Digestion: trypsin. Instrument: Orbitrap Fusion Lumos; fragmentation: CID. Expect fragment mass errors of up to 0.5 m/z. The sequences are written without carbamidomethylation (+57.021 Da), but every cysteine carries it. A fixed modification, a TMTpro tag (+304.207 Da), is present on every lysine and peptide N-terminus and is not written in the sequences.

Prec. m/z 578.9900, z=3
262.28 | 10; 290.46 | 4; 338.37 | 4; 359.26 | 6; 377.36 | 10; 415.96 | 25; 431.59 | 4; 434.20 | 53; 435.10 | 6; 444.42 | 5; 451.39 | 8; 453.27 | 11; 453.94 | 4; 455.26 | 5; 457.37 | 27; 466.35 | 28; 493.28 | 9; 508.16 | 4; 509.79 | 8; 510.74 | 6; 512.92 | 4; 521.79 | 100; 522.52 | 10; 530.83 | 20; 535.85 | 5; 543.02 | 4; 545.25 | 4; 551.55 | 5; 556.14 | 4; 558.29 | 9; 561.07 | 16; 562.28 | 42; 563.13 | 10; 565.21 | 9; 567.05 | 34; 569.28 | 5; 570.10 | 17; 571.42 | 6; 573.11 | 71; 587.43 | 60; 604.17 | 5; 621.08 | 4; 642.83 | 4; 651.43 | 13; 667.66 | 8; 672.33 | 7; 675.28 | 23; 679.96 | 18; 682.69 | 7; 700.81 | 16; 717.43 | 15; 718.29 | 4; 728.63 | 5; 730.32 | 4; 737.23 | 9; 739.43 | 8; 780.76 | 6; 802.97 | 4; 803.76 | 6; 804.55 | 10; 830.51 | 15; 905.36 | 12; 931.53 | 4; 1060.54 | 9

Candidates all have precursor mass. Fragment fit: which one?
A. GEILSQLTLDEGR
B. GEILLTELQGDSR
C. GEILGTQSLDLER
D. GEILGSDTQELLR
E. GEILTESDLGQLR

B

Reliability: 99%
Assigned peaks: y_2 +SR at 262.28, y_3 +D at 377.36, y_4 +G at 434.20, y_5 +Q at 562.28, y_6 +L at 675.28, y_6++ at 338.37, y_7 +E at 804.55, y_8 +T at 905.36, y_8++ at 453.27, y_9++ +L at 509.79, b_3 +GEI at 604.17, b_4 +L at 717.43, b_5 +L at 830.51, b_6 +T at 931.53, b_6++ at 466.35, b_7 +E at 1060.54, b_7++ at 530.83, b_8++ +L at 587.43, b_9++ +Q at 651.43, b_10++ +G at 679.96, b_11++ +D at 737.23, y_5-NH3 at 545.25, b_6-H2O++ at 457.37, b_7-H2O++ at 521.79, precursor-H2O+++ at 573.11, y_4 13C at 435.10, y_5 13C at 563.13, b_4 13C at 718.29